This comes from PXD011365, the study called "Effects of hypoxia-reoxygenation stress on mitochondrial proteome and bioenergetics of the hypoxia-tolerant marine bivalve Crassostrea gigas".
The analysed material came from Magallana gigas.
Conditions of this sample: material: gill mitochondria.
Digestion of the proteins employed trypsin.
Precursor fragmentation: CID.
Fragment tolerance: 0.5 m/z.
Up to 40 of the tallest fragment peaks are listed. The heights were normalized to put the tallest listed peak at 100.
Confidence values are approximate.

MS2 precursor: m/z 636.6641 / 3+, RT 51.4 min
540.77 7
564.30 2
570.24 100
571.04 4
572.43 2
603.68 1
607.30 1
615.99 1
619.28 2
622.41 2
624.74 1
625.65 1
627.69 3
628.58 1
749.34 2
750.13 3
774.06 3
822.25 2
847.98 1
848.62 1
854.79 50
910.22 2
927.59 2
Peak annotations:
  540.77 y9^2
  854.79 y16^2
  570.24 y16^3
Proposed sequence: VTPLSDSGASFAERIETK
Confidence: 0.60
Observed mass: 1906.970 Da